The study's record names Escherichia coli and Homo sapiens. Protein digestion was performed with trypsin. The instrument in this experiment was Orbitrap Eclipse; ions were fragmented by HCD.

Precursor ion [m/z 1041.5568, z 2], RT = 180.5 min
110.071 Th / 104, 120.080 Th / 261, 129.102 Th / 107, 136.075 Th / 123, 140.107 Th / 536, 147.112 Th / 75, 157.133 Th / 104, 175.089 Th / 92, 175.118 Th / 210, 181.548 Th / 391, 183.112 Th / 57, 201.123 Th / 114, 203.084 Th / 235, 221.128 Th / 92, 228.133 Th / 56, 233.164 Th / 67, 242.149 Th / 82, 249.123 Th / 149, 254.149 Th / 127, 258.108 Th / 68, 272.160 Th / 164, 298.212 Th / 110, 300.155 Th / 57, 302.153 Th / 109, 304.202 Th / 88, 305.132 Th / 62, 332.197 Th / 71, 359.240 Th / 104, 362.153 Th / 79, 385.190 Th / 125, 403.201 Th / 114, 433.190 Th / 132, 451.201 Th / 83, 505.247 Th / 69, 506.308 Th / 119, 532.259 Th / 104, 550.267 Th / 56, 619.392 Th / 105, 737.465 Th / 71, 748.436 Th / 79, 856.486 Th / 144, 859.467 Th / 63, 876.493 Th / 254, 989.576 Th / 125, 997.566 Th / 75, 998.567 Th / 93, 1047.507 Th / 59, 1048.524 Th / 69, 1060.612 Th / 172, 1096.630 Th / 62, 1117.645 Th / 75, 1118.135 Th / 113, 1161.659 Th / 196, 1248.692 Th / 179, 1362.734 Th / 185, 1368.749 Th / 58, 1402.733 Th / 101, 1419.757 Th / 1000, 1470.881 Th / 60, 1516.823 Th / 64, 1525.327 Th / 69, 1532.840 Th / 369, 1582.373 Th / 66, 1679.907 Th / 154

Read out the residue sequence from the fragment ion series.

The uncharged mass of the precursor at m/z 1041.5568 (2+) is 2081.099 Da.

y ladder from the C-terminus, baseline water + proton = 19.018:
y1 175.118: +156.100 = R
y ion 359.240: +184.122 = possibly A + L/I (order not shown)
y ion 506.308: +147.068 = F
y ion 619.392: +113.084 = L/I
y ion 748.436: +129.044 = E
y ion 876.493: +128.057 = Q
y ion 989.576: +113.083 = L/I
y ion 1060.612: +71.036 = A
y ion 1161.659: +101.047 = T
y ion 1248.692: +87.033 = S
y ion 1362.734: +114.042 = N
y ion 1419.757: +57.023 = G
y ion 1532.840: +113.083 = L/I
y ion 1679.907: +147.067 = F
Whole peptide (MH+) minus the last y ion: 402.20 = an unassigned stretch

The b-ion series, read from the N-terminus, with a start of 1.007 (one proton):
b2 203.084: +202.077 = possibly A + M, or D + S, or T + T (order not shown)
b3 302.153: +99.069 = V
b4 403.201: +101.048 = T
b5 550.267: +147.066 = F

Together the steps give (202.077 Da)VTFLGNSTALQELF(184.122 Da)R, with each open stretch written as its mass. L = Leu or Ile.

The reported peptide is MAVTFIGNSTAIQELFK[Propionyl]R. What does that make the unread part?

202.077 = MA (calculated 202.078)
184.122 = K[Propionyl] (calculated 184.121)
The whole peptide comes to 2081.098 Da, against 2081.099 measured.

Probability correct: 0.90
Interpreted peaks:
| m/z | ion |
|---|---|
| 120.080 | F immonium |
| 175.089 | a2 |
| 175.118 | y1 |
| 183.112 | internal VT-H2O |
| 201.123 | internal VT |
| 203.084 | b2 |
| 221.128 | internal TF-CO |
| 242.149 | internal IQ |
| 249.123 | internal TF |
| 254.149 | internal AVT-H2O |
| 258.108 | internal QE |
| 272.160 | internal AVT |
| 302.153 | b3 |
| 304.202 | internal FK[Propionyl]-CO |
| 332.197 | internal FK[Propionyl] |
| 359.240 | y2 |
| 385.190 | b4-H2O |
| 403.201 | b4 |
| 506.308 | y3 |
| 532.259 | b5-H2O |
| 550.267 | b5 |
| 619.392 | y4 |
| 748.436 | y5 |
| 859.467 | y6-NH3 |
| 876.493 | y6 |
| 989.576 | y7 |
| 1060.612 | y8 |
| 1161.659 | y9 |
| 1248.692 | y10 |
| 1362.734 | y11 |
| 1402.733 | y12-NH3 |
| 1419.757 | y12 |
| 1532.840 | y13 |
| 1679.907 | y14 |